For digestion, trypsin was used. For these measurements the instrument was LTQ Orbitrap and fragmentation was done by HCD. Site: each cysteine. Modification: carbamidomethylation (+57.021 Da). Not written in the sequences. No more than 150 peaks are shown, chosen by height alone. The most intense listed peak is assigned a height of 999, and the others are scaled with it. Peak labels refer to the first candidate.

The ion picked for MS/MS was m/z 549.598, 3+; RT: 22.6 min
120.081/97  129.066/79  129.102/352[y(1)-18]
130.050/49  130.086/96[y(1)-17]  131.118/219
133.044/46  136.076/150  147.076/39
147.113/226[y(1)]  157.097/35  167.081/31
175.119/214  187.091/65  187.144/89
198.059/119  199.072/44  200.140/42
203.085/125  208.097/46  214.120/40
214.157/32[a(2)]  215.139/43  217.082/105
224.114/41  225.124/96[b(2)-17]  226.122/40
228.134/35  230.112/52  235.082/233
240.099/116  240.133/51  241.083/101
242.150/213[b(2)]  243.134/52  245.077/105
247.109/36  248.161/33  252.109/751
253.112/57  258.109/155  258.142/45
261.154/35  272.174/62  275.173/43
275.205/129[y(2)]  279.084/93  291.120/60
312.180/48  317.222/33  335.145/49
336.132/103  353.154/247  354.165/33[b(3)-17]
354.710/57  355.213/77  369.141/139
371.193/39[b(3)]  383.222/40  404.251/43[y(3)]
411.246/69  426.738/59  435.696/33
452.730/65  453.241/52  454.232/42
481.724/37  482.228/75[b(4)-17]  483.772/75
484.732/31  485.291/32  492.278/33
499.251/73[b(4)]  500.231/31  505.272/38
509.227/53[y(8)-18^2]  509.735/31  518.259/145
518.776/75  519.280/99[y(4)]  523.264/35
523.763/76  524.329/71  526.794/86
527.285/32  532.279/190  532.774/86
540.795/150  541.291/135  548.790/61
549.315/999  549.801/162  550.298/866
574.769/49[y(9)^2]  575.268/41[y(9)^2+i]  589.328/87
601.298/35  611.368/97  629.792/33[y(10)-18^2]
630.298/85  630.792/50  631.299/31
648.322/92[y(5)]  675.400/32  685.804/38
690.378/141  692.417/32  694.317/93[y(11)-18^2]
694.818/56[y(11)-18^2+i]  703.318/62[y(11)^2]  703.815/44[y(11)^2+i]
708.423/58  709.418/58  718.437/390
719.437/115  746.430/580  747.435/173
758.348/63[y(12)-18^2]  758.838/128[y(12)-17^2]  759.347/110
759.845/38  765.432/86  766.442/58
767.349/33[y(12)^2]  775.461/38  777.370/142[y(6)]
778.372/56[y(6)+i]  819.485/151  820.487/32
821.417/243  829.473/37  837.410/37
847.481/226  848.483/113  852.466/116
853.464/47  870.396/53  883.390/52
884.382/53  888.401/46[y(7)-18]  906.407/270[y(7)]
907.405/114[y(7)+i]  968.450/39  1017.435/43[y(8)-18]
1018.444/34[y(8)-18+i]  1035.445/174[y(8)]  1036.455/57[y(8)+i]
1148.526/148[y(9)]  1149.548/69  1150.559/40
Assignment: LQEQLEEEEDEKK - firm
Elemental formula: C68H111N17O30; Monoisotopic mass: 1645.7683 Da; Backbone bonds with an ion: 12 of 12; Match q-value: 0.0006
Probable co-eluting peptide: MM[Oxidation]MTSGQAVK, charge 2, m/z 550.25; its peaks: b(2) 279.084, y(6) 589.328, y(7) 690.378, y(8) 821.417, y(9) 968.450